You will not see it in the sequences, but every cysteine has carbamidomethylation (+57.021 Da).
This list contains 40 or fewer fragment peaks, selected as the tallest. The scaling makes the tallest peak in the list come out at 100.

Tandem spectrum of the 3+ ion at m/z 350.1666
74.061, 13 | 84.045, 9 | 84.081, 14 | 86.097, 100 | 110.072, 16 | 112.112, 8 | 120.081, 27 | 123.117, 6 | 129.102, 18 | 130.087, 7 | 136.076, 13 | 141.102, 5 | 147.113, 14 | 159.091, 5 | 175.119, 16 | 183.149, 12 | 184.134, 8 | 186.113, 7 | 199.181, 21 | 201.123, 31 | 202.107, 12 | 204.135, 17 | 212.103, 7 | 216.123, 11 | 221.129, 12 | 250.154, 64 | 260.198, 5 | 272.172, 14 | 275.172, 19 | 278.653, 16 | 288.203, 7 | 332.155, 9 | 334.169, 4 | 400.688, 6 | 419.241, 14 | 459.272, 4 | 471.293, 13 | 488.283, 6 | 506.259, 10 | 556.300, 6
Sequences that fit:
1. TFDEHFPR (confidence 99%)
Modified residues: none | Monoisotopic mass: 1047.4774 Da | Precursor mass error: +0.5 ppm | Matched intensity: 25% | Backbone bonds with an ion: 5 of 7 | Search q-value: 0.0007 | Protein: Serine/threonine-protein phosphatase Pgam5, mitochondrial (pgam-5, Q09422) | Species: Caenorhabditis elegans | Measured neutral mass: 1047.478 Da
Peak assignments: [(74.061, "a1"), (84.045, "Imm-E-H2O"), (110.072, "Imm-H"), (120.081, "Imm-F"), (175.119, "y1"), (221.129, "a2"), (272.172, "y2"), (278.653, "y4 2+"), (334.169, "y5-H2O 2+"), (400.688, "y6 2+"), (419.241, "y3"), (556.300, "y4")]

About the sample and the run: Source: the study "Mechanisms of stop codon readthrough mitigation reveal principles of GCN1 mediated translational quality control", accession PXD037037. Organisms in this study: Caenorhabditis elegans and Homo sapiens. The peptides come from proteins digested with trypsin. Instrument used: Q Exactive HF. Fragmentation used: HCD.